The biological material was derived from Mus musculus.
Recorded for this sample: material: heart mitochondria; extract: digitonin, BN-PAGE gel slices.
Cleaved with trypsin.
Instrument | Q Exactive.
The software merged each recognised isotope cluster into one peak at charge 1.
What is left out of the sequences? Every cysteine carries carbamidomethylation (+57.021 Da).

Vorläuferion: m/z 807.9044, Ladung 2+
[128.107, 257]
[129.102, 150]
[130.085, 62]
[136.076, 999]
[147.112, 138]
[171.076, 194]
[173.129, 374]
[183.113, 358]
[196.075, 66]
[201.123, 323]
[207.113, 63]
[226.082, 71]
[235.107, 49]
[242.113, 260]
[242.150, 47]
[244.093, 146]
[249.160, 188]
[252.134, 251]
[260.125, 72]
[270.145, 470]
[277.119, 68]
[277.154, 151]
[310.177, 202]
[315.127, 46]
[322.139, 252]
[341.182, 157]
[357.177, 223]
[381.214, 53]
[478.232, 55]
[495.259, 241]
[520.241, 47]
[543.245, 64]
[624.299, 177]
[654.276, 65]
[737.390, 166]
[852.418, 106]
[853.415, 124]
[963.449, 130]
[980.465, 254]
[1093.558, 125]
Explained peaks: 136.08 is immonium Y, 270.15 is b3-H2O, 173.13 is a2, 183.11 is b2-H2O, 201.12 is b2, 242.11 is int(TSA-H2O), 980.47 is y8, 322.14 is int(SAY), 495.26 is y4, 357.18 is int(LQD), 310.18 is y2, 249.16 is int(YL-CO), 624.30 is y5, 737.39 is y6, 341.18 is b4-H2O, 277.15 is int(YL), 129.10 is y1-H2O, 244.09 is int(QD), 147.11 is y1, 963.45 is y8-NH3, 1093.56 is y9, 852.42 is y7, 260.13 is int(TSA), 207.11 is int(AY-CO), 130.09 is y1-NH3, 478.23 is y4-NH3, 381.21 is y3, 235.11 is int(AY), 242.15 is int(LQ), 520.24 is int(YLQD)
Top hit: VTSAYLQDIENAYK
Confidence in the match: 0.99
Also possible: none close
Calculated monoisotopic mass: 1613.7937 Da
Precursor mass error: +0.3 ppm
Matched intensity: 83%
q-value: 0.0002
Protein match: NADH dehydrogenase [ubiquinone] 1 alpha subcomplex subunit 10, mitochondrial (Ndufa10, Q99LC3)
Residues: 229-242
Organism: Mus musculus
Measured neutral mass: 1613.794 Da
Order not fixed by the main ion series: V1-T2, S3-Y5